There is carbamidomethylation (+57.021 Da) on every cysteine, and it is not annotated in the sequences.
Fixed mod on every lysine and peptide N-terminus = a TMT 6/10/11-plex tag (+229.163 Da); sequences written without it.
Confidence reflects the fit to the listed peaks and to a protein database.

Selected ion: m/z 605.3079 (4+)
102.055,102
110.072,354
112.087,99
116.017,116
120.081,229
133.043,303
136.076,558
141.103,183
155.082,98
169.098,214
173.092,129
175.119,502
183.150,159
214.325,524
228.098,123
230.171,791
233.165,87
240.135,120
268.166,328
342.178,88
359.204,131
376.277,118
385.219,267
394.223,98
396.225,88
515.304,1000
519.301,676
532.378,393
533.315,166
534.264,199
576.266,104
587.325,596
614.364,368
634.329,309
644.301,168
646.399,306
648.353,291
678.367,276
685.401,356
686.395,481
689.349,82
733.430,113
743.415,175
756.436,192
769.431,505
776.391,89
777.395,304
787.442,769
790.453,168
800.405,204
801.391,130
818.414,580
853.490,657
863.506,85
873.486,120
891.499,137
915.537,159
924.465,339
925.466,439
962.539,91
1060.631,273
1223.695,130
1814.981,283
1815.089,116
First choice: VADYCENNYIQATDKR, probability 90%
Mods: only the fixed ones | Calculated monoisotopic mass: 2417.2051 Da | Error: -1.1 ppm | Intensity explained: 25% | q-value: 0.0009 | Observed mass: 2417.202 Da | Order not fixed by the main ion series: V1-D3, C5-N8, I10-D14
Annotation: y1 175.119, y2 532.378, y7 1060.631, y8 1223.695, b3 515.304, b4 678.367, Imm-E 102.055, Imm-R-NH3 112.087, Imm-C(cam) 133.043, Imm-Y 136.076, cleaved tag 230.171

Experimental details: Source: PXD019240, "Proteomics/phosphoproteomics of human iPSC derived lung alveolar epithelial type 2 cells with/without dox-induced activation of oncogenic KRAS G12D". Organism: Homo sapiens. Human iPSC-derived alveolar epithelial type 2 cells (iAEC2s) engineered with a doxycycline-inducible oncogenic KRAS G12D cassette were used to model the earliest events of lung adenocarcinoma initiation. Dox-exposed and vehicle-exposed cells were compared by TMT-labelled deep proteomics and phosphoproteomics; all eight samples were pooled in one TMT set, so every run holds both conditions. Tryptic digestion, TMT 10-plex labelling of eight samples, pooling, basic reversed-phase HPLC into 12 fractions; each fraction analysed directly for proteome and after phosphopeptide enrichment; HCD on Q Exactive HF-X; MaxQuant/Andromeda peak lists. For digestion, trypsin was used. Mass spectrometer used: Q Exactive HF-X. These are deconvoluted peaks, so an ion of higher charge, the precursor included, can appear at its 1+ m/z.